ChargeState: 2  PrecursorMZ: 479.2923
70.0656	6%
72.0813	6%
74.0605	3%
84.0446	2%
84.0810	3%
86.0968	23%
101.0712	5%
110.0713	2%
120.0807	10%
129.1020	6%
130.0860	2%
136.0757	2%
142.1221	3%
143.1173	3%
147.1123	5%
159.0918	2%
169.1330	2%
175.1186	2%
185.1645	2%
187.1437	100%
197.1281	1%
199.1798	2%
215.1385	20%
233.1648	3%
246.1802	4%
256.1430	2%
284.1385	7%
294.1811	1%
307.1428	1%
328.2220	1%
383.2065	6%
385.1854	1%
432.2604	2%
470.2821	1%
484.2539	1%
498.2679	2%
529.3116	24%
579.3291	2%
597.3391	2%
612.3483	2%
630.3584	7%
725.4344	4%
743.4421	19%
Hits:
* TILTPWVK - 0.99
Formula: C47H76N10O11 | Theoretical neutral mass: 956.5695 Da | Share of listed intensity explained: 86% | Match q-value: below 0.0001 | From protein: Eukaryotic translation initiation factor 3 subunit A (100116055, A0A7M7GFH7) | Observed mass: 956.570 Da
Peak assignments:
70.0656	immonium P
72.0813	immonium V
74.0605	a_1
84.0810	immonium K-NH3
86.0968	immonium L/I
129.1020	y_1-H2O
130.0860	y_1-NH3
147.1123	y_1
159.0918	immonium W
187.1437	a_2
197.1281	b_2-H2O
215.1385	b_2
246.1802	y_2
256.1430	int PW-CO
284.1385	int PW
328.2220	b_3
383.2065	int PWV
385.1854	int TPW
432.2604	y_3
470.2821	precursor-H2O^2
484.2539	int TPWV
498.2679	int LTPW
529.3116	y_4
612.3483	y_5-H2O
630.3584	y_5
725.4344	y_6-H2O
743.4421	y_6

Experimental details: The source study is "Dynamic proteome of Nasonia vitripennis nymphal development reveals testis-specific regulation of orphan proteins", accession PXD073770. Derived from Nasonia vitripennis. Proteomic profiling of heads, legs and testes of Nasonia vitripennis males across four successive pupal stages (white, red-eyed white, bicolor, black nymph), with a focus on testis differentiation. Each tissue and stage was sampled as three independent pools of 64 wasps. Protein digestion was performed with trypsin. MS/MS acquired on Q Exactive HF.